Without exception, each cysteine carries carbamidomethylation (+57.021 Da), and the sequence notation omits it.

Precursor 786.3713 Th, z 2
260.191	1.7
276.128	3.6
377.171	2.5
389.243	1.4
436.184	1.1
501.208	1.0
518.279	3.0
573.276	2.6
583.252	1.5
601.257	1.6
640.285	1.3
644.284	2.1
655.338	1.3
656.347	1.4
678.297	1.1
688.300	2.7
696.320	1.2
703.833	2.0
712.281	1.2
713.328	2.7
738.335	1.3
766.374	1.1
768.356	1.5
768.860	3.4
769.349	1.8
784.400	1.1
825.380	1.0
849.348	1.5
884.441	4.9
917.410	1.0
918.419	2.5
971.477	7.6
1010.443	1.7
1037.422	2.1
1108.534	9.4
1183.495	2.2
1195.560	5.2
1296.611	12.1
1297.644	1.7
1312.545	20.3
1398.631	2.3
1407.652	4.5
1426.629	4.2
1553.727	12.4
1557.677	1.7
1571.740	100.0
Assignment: FQTSHSTQHEELK (confidence 99%)
Modifications: none; Molecular formula: C67H102N20O24; Calculated monoisotopic mass: 1570.7376 Da; Share of listed intensity explained: 77%; Cleavages seen: 10 of 12; Neutral mass: 1570.728 Da; Order taken from the database: F1-Q2, T7-Q8
Assignments: 260.191 = y2 | 276.128 = b2 | 389.243 = y3 | 518.279 = y4 | 583.252 = b5-H2O | 655.338 = y5 | 688.300 = b6 | 703.833 = y12-H2O²⁺ | 713.328 = b12²⁺ | 766.374 = y6-NH3 | 884.441 = y7 | 917.410 = b8 | 971.477 = y8 | 1037.422 = b9-NH3 | 1108.534 = y9 | 1183.495 = b10 | 1195.560 = y10 | 1296.611 = y11 | 1312.545 = b11 | 1407.652 = y12-NH3 | 1571.740 = parent

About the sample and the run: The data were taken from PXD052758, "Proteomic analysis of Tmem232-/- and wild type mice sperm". Sample organism: Mus musculus. Digestion was done with trypsin. Spectra from timsTOF Pro. Fragment peaks have been charge-reduced to 1+ wherever their charge could be determined.